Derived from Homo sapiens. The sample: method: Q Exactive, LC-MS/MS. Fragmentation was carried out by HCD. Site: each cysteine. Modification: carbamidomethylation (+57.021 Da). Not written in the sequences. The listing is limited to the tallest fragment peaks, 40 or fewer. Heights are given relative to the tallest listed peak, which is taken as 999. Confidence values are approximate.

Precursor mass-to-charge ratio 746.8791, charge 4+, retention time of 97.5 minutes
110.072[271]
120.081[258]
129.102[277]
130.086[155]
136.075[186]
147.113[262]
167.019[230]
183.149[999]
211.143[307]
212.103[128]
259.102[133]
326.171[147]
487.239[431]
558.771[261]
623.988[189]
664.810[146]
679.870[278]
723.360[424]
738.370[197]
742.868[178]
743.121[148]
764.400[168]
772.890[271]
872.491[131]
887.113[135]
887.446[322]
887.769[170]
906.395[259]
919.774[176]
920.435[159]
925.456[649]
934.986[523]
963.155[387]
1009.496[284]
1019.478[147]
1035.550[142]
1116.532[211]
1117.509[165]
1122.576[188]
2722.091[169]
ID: PLDSTSRIMDPNIVGSEHYDVARGVQK
Chance of being right: 90%
Modifications: none
Theoretical neutral mass: 2983.4822 Da
Explained intensity: 60%
Bond coverage: 9 of 26
Taxon: Homo sapiens
Measured neutral mass: 2983.487 Da
Order not fixed by the main ion series: S4-D10, P11-I13, G15-H18, D20-Q26
Assignments:
110.07	imm(H)
129.10	y1-H2O
130.09	y1-NH3
136.08	imm(Y)
147.11	y1
183.15	a2
211.14	b2
212.10	PN internal
326.17	b3
558.77	b10++
723.36	y13++
772.89	y14++
872.49	y8
887.11	y24+++
887.45	y24+++ isotope
925.46	y25+++
934.99	y17++
963.16	y26+++
1035.55	y9
1116.53	b10